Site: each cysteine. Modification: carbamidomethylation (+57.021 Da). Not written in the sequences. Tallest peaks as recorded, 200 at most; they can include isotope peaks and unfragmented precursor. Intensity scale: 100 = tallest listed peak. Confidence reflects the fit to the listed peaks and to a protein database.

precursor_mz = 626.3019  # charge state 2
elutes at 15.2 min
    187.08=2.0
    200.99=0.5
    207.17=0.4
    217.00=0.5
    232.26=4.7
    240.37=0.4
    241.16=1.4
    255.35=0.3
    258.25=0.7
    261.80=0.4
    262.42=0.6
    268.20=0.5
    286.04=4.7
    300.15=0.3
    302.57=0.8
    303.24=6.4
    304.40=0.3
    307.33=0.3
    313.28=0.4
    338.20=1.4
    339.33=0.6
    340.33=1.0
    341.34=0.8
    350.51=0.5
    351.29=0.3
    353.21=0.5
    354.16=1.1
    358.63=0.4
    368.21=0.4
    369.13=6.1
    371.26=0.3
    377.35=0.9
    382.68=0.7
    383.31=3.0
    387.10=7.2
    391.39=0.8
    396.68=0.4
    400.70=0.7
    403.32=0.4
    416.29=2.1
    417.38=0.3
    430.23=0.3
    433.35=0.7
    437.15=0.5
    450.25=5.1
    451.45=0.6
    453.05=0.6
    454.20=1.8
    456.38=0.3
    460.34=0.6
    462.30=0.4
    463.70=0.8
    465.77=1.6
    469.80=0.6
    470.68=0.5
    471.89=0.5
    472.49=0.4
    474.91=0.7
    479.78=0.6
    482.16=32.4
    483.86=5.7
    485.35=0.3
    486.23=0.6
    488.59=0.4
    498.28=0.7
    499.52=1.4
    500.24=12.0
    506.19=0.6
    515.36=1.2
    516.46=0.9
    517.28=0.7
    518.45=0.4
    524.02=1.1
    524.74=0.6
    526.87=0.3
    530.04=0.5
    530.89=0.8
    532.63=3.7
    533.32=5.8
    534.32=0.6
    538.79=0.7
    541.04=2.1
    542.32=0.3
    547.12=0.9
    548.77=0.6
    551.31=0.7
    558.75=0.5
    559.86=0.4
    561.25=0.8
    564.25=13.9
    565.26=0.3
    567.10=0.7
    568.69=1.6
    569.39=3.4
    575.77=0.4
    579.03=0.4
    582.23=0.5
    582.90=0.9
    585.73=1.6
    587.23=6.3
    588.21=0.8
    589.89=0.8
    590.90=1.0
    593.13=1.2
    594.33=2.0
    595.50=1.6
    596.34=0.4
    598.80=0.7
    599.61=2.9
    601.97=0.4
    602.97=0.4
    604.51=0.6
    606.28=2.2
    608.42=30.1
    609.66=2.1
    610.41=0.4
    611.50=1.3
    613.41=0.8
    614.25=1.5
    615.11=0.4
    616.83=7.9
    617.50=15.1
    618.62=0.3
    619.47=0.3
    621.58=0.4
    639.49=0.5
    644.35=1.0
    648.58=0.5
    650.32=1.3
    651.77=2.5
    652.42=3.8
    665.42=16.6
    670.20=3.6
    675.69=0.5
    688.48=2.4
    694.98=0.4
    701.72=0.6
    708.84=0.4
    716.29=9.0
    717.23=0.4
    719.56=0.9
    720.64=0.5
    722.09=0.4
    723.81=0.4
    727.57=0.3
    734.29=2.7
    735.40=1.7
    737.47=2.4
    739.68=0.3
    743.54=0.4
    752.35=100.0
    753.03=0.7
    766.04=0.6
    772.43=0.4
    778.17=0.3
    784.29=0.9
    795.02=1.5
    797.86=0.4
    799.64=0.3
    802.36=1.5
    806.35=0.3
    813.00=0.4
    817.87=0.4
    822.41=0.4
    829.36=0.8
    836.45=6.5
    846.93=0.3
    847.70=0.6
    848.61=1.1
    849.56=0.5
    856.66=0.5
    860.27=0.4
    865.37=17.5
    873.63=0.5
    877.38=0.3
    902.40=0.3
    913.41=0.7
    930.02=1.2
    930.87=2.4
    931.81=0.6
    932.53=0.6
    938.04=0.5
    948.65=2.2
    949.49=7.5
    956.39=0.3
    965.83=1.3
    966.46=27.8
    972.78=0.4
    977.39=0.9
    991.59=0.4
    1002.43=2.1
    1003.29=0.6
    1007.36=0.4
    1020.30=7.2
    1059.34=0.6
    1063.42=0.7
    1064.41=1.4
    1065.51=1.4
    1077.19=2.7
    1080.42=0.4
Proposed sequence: DAVTISTNM(ox)AGR - 0.99
Modified residues: oxidation on M9; Formula: C49H86N16O20S; Theoretical neutral mass: 1250.5925 Da; Mass error: -2.6 ppm; Bonds covered: 9 of 11; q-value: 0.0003; Source protein: Protein translocase subunit SecA (secA, A0A1F2PM99); Protein positions: 476-487; Precursor neutral mass: 1250.589 Da; Residues the ladder does not order: D1-A2, G11-R12
Ions assigned:
mz,ion
752.35,y7
482.16,b5-H2O
966.46,y9
865.37,y8
665.42,y6
617.50,p-H2O²⁺
564.25,y5
500.24,b5
1020.30,b10
387.10,b4
303.24,y3
587.23,b6
369.13,b4-H2O
533.32,y10²⁺
483.86,y9²⁺
450.25,y4
286.04,b3
232.26,y2
670.20,b7-H2O
734.29,y7-H2O
688.48,b7
1002.43,b10-H2O
588.21,b6 M+1
451.45,y4 M+1
1003.29,b10-H2O M+1
565.26,y5 M+1

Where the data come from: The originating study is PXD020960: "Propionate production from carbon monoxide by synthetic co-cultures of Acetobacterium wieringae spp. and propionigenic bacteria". Organisms in this study: Acetobacterium wieringae and Anaerotignum neopropionicum DSM 3847. The study asks how a synthetic co-culture of the carboxydotrophic acetogen Acetobacterium wieringae strain JM and the propionigenic Anaerotignum neopropionicum converts carbon monoxide into propionate. Co-cultures grown on CO with acetate were sampled for proteomics at the acetogenic phase (day 4) and at later propionigenic phases (days 11 and 15); gel lanes were cut into slices and measured separately. Sample conditions: strain: Acetobacterium wieringae strain JM + Anaerotignum neopropionicum DSM 3847; material: cell pellet; treatment: carbon monoxide with 20 mM acetate; medium: basal medium with 1 mM formate, 0.1 g/L yeast extract, 20 mM acetate, CO/N2/CO2 (50:30:20) headspace; time: day 4; extract: SDS lysate, in-gel trypsin digest; fraction: gel slice 1. Proteolysis: trypsin. Instrument: LTQ Orbitrap (fragmentation by CID). Low-resolution MS/MS; allow 0.5 m/z on fragment masses.